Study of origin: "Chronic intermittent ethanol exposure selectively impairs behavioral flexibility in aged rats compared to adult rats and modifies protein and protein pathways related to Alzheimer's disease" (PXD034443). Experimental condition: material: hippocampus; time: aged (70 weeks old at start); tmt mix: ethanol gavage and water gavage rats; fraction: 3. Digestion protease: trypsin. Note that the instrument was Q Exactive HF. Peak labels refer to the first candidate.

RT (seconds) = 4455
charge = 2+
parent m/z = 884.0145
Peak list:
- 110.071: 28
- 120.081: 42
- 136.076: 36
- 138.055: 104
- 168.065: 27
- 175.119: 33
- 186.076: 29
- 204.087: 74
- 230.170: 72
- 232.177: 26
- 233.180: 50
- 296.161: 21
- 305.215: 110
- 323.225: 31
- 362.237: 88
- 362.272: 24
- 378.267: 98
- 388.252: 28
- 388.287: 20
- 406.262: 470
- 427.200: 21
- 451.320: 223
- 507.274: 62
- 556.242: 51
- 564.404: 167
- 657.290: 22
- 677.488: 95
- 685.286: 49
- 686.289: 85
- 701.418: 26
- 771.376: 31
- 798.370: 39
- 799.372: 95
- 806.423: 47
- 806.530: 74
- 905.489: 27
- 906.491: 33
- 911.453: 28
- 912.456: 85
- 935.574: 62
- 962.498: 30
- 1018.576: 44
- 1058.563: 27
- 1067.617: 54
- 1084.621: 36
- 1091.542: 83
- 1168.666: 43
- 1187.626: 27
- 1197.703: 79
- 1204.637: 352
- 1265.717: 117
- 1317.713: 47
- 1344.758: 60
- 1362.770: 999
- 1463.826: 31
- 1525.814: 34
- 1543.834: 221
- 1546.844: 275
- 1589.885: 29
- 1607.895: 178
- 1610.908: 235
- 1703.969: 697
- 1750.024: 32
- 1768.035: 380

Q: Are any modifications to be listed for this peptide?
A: Yes, record a TMTpro tag on the N-terminus and a TMTpro tag on K10.

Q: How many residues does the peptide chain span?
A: Number of residues: 10.

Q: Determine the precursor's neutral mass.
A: Applying (m/z − 1.00728) × 2 yields 1766.014 Da.

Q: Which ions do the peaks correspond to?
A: 451.32: y_1, 564.40: y_2, 677.49: y_3, 806.53: y_4, 935.57: y_5, 406.26: b_1, 701.42: b_4, 378.27: a_1, 305.22: cleaved tag

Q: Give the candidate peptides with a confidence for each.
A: [TMTpro]-TPPTMEEILK[TMTpro]
Chance of being right: 99%